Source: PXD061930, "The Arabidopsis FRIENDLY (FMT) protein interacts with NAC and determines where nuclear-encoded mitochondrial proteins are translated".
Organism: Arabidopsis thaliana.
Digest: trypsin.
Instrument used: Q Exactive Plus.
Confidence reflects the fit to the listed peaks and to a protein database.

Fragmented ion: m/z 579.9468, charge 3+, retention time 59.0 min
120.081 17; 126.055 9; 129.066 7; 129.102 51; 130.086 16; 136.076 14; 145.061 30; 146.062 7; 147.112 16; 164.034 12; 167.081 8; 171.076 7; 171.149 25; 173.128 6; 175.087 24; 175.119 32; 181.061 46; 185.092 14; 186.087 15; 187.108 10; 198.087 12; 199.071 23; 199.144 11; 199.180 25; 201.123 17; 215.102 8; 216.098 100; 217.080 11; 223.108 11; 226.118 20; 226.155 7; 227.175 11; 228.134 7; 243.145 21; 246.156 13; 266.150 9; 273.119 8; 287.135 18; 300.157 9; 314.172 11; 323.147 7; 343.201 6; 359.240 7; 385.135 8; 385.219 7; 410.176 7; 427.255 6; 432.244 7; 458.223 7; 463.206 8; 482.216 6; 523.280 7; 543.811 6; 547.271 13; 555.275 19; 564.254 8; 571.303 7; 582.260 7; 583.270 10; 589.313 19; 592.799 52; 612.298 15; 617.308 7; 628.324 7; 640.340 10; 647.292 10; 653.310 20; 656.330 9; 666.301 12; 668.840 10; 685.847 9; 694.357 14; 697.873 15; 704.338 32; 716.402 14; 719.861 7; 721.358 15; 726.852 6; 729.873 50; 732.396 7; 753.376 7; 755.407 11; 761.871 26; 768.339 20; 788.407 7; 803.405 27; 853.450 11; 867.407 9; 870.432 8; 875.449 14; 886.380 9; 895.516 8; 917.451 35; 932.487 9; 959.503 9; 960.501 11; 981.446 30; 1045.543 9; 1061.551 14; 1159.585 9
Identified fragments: [(175.119, "y1+ +R"), (246.156, "y2+ +A"), (359.240, "y3+ +L"), (653.310, "y5+ +M[Oxidation]M[Oxidation]"), (768.339, "y6+ +D"), (867.407, "y7+ +V"), (981.446, "y8+ +N"), (555.275, "y9++ +K"), (612.298, "y10++ +N"), (668.840, "y11++ +I"), (761.871, "y13++ +AD"), (216.098, "b2+ +SQ"), (287.135, "b3+ +A"), (589.313, "y5-CH4SO+"), (704.338, "y6-CH4SO+"), (803.405, "y7-CH4SO+"), (917.451, "y8-CH4SO+"), (1045.543, "y9-CH4SO+"), (523.280, "y9-CH4SO++"), (1159.585, "y10-CH4SO+"), (729.873, "y13-CH4SO++"), (198.087, "b2-H2O+"), (199.071, "b2-NH3+"), (385.135, "b4-NH3+"), (300.157, "internal-ADI")]
Proposed peptide: SQADINKNVDM[Oxidation]M[Oxidation]LAR (confidence 99%)
Calculated monoisotopic mass: 1736.8186 Da
Share of listed intensity explained: 37%
Backbone bonds with an ion: 12 of 14
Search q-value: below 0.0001
Precursor neutral mass: 1736.819 Da